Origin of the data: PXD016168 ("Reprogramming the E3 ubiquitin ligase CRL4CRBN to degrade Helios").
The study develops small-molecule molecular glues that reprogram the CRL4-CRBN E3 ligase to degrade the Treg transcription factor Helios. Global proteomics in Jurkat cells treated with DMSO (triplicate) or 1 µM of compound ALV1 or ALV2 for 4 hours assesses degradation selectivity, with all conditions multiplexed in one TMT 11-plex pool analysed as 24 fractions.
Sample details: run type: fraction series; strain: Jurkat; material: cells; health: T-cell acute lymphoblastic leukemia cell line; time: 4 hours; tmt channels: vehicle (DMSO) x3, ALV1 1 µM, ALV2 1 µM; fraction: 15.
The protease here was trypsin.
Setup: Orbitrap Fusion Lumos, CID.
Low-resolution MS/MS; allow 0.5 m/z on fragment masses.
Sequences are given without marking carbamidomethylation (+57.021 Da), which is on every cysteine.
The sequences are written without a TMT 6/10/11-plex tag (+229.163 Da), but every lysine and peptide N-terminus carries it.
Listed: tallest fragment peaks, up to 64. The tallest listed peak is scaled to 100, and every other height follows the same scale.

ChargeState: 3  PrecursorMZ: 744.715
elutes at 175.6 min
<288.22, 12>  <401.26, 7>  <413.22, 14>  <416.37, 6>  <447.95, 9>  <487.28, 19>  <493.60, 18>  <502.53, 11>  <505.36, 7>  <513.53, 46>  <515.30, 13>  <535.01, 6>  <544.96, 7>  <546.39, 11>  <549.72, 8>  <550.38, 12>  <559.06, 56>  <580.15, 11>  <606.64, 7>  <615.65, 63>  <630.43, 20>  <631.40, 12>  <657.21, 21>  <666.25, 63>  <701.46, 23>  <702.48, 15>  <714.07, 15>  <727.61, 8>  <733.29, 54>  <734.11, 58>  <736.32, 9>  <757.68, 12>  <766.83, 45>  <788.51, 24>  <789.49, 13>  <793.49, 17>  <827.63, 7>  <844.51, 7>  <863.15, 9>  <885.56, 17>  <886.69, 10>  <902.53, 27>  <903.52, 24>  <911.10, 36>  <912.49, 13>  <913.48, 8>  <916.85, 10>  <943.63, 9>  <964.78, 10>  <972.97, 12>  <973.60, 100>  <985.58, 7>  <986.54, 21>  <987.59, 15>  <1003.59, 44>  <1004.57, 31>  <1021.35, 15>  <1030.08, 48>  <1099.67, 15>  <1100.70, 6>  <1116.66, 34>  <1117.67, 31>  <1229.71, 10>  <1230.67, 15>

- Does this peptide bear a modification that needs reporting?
  The answer is no.

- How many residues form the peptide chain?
  18 amino acid residues.

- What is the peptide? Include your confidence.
  WAPDGSCILTNSADNILR 0.99

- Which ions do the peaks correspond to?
  y2 at 288.22, y3 at 401.26, b1 at 416.37, b2 at 487.28, y9 2+ at 502.53, y4 at 515.30, y10 2+ at 559.06, y11 2+ or b9 2+ at 615.65, y5 at 630.43, b10 2+ at 666.25, y6 at 701.46, b11-H2O 2+ at 714.07, b12-H2O 2+ at 757.68, b12 2+ at 766.83, y7 at 788.51, y7 iso1 at 789.49, y8-NH3 at 885.56, y8-NH3 iso1 at 886.69, y8 at 902.53, b16 2+ at 972.97, y9-NH3 or b7-NH3 at 986.54, y9 at 1003.59, y9 iso1 at 1004.57, y10 at 1116.66, y10 iso1 at 1117.67, y11 or b9 at 1229.71

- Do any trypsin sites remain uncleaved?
  No missed cleavages.